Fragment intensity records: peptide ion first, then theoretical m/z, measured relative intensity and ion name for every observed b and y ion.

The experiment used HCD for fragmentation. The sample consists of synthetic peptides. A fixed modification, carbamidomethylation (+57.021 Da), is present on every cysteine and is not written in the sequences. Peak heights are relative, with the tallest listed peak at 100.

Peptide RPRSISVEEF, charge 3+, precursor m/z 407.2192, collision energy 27
1. [166.086,44] [y1+]
2. [349.209,8] [b6++]
3. [398.743,22] [b7++]
4. [463.264,86] [b8++]
5. [527.786,100] [b9++]

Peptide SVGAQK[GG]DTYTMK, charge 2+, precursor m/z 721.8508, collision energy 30
1. [147.113,33] [y1+]
2. [187.108,39] [b2+]
3. [244.129,51] [b3+]
4. [278.153,32] [y2+]
5. [315.166,17] [b4+]
6. [379.201,37] [y3+]
7. [443.225,6] [b5+]
8. [500.742,5] [y7++]
9. [542.264,22] [y4+]
10. [564.771,26] [y8++]
11. [583.278,4] [b10++]
12. [600.290,46] [y9++]
13. [628.801,100] [y10++]
14. [643.312,37] [y5+]
15. [678.335,13] [y11++]
16. [685.363,8] [b6+]
17. [758.339,72] [y6+]
18. [800.390,4] [b7+]
19. [1000.477,78] [y7+]
20. [1064.501,4] [b9+]
21. [1128.535,38] [y8+]
22. [1165.548,4] [b10+]
23. [1199.573,12] [y9+]
24. [1256.594,84] [y10+]

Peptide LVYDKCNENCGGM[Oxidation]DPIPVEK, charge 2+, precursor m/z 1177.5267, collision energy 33
1. [213.160,9] [b2+]
2. [276.155,14] [y2+]
3. [375.224,3] [y3+]
4. [472.277,100] [y4+]
5. [491.250,4] [b4+]
6. [619.345,2] [b5+]
7. [682.413,33] [y6+]
8. [779.376,6] [b6+]
9. [797.440,3] [y7+]
10. [893.419,2] [b7+]
11. [932.405,3] [y16++]
12. [989.919,1] [y17++]
13. [1001.497,1] [y9+]
14. [1022.461,4] [b8+]
15. [1039.953,2] [b18++]
16. [1058.519,4] [y10+]
17. [1071.450,6] [y18++]
18. [1136.504,3] [b9+]
19. [1218.549,3] [y11+]
20. [1296.535,1] [b10+]
21. [1332.592,3] [y12+]
22. [1672.640,3] [b14+]

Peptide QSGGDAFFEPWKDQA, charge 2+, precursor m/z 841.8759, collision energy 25
1. [216.098,11] [b2+]
2. [218.114,8] [y2+]
3. [273.119,2] [b3+]
4. [330.141,2] [b4+]
5. [333.140,7] [y3+]
6. [445.168,5] [b5+]
7. [461.235,22] [y4+]
8. [516.205,4] [b6+]
9. [663.273,6] [b7+]
10. [733.323,4] [b13++]
11. [734.331,1] [y13++]
12. [744.367,100] [y6+]
13. [777.847,2] [y14++]
14. [797.352,10] [b14++]
15. [810.342,7] [b8+]
16. [873.410,22] [y7+]
17. [939.384,18] [b9+]
18. [1020.479,24] [y8+]
19. [1167.547,16] [y9+]
20. [1222.516,3] [b11+]
21. [1238.584,10] [y10+]
22. [1350.611,2] [b12+]
23. [1353.611,2] [y11+]
24. [1410.632,3] [y12+]
25. [1465.638,3] [b13+]
26. [1467.654,8] [y13+]
27. [1554.686,1] [y14+]

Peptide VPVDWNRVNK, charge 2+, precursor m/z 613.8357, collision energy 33
1. [147.113,8] [y1+]
2. [197.128,34] [b2+]
3. [261.156,7] [y2+]
4. [296.197,3] [b3+]
5. [360.224,2] [y3+]
6. [408.727,3] [y6++]
7. [411.224,5] [b4+]
8. [466.241,7] [y7++]
9. [515.775,8] [y8++]
10. [540.783,2] [b9++]
11. [564.301,100] [y9++]
12. [597.303,8] [b5+]
13. [630.368,10] [y5+]
14. [816.448,26] [y6+]
15. [867.447,8] [b7+]
16. [931.474,51] [y7+]
17. [966.516,3] [b8+]
18. [1030.543,33] [y8+]
19. [1080.558,5] [b9+]
20. [1127.596,10] [y9+]

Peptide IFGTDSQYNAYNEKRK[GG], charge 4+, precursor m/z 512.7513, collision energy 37
1. [131.081,13] [y1++]
2. [261.156,53] [y1+]
3. [318.181,15] [b3+]
4. [394.722,21] [y5++]
5. [417.257,29] [y2+]
6. [419.229,10] [b4+]
7. [476.254,58] [y6++]
8. [511.773,66] [y7++]
9. [534.256,28] [b5+]
10. [545.352,46] [y3+]
11. [568.794,61] [y8++]
12. [621.288,6] [b6+]
13. [650.326,51] [y9++]
14. [674.394,45] [y4+]
15. [749.346,10] [b7+]
16. [757.871,6] [y11++]
17. [788.437,100] [y5+]
18. [815.384,5] [y12++]
19. [951.501,64] [y6+]
20. [1022.538,35] [y7+]
21. [1136.581,17] [y8+]
22. [1299.644,8] [y9+]

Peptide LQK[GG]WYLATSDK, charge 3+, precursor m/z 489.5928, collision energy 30
1. [147.113,10] [y1+]
2. [242.150,21] [b2+]
3. [262.140,11] [y2+]
4. [317.674,3] [y6++]
5. [335.687,4] [b4++]
6. [349.172,19] [y3+]
7. [417.219,4] [b5++]
8. [450.219,49] [y4+]
9. [484.288,9] [b3+]
10. [521.257,100] [y5+]
11. [634.341,54] [y6+]
12. [670.367,9] [b4+]
13. [797.404,16] [y7+]
14. [833.430,18] [b5+]
15. [946.515,3] [b6+]
16. [983.483,4] [y8+]

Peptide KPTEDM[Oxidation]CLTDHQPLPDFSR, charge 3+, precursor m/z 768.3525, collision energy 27
1. [226.155,10] [b2+]
2. [409.219,13] [y3+]
3. [548.780,10] [y9++]
4. [571.272,6] [b5+]
5. [621.299,19] [y5+]
6. [672.782,19] [b11++]
7. [736.811,65] [b12++]
8. [831.436,100] [y7+]
9. [841.879,6] [b14++]
10. [866.893,6] [y14++]
11. [947.919,6] [b16++]
12. [959.495,6] [y8+]
13. [1039.451,10] [y17++]
14. [1087.978,13] [y18++]
15. [1207.497,6] [b10+]
16. [1344.556,6] [b11+]

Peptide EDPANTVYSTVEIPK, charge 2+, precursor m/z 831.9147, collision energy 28
1. [147.113,6] [y1+]
2. [244.166,100] [y2+]
3. [245.077,13] [b2+]
4. [342.130,8] [b3+]
5. [357.250,17] [y3+]
6. [413.167,10] [b4+]
7. [486.292,11] [y4+]
8. [527.210,8] [b5+]
9. [585.361,5] [y5+]
10. [628.257,12] [b6+]
11. [686.408,9] [y6+]
12. [709.880,95] [y13++]
13. [727.326,16] [b7+]
14. [767.393,3] [y14++]
15. [773.440,31] [y7+]
16. [890.389,4] [b8+]
17. [936.504,99] [y8+]
18. [977.421,1] [b9+]
19. [1035.572,38] [y9+]
20. [1136.620,32] [y10+]
21. [1177.537,1] [b11+]
22. [1250.663,28] [y11+]
23. [1306.580,2] [b12+]
24. [1321.700,9] [y12+]
25. [1418.753,5] [y13+]

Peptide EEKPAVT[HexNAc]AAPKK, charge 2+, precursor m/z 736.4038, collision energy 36
1. [147.113,8] [y1+]
2. [259.092,13] [b2+]
3. [372.261,100] [y3+]
4. [443.298,32] [y4+]
5. [514.335,21] [y5+]
6. [654.346,5] [b6+]
7. [1085.620,50] [y9+]

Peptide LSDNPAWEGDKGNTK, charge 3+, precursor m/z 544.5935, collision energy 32
1. [147.113,6] [y1+]
2. [201.123,19] [b2+]
3. [248.160,4] [y2+]
4. [274.164,1] [y5++]
5. [316.150,3] [b3+]
6. [360.188,3] [y7++]
7. [419.225,8] [y4+]
8. [424.709,2] [y8++]
9. [430.193,5] [b4+]
10. [517.749,14] [y9++]
11. [527.246,2] [b5+]
12. [547.320,12] [y5+]
13. [553.267,12] [y10++]
14. [598.283,2] [b6+]
15. [601.794,100] [y11++]
16. [658.815,21] [y12++]
17. [662.347,3] [y6+]
18. [716.329,24] [y13++]
19. [719.368,25] [y7+]
20. [759.845,54] [y14++]
21. [784.362,1] [b7+]
22. [848.411,26] [y8+]
23. [1034.490,29] [y9+]
24. [1105.527,9] [y10+]
25. [1202.580,10] [y11+]

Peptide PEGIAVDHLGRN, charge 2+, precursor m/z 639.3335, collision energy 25
1. [133.061,43] [y1+]
2. [227.103,41] [b2+]
3. [284.124,45] [b3+]
4. [289.162,5] [y2+]
5. [346.183,30] [y3+]
6. [397.208,53] [b4+]
7. [441.233,6] [y8++]
8. [459.267,14] [y4+]
9. [468.245,33] [b5+]
10. [497.775,4] [y9++]
11. [526.286,92] [y10++]
12. [567.314,26] [b6+]
13. [573.307,53] [b11++]
14. [590.807,43] [y11++]
15. [596.326,61] [y5+]
16. [682.341,31] [b7+]
17. [711.353,64] [y6+]
18. [810.422,43] [y7+]
19. [881.459,100] [y8+]
20. [932.484,16] [b9+]
21. [994.543,7] [y9+]
22. [1051.564,48] [y10+]
23. [1180.607,9] [y11+]

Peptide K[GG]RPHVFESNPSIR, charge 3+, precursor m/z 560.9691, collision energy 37
1. [175.119,24] [y1+]
2. [236.648,6] [y4++]
3. [317.183,67] [b4++]
4. [366.717,21] [b5++]
5. [375.235,10] [y3+]
6. [399.246,11] [b2+]
7. [440.251,11] [b6++]
8. [472.288,68] [y4+]
9. [504.772,9] [b7++]
10. [586.331,17] [y5+]
11. [633.358,89] [b4+]
12. [673.363,62] [y6+]
13. [732.426,16] [b5+]
14. [802.405,57] [y7+]
15. [949.474,100] [y8+]
16. [1048.542,12] [y9+]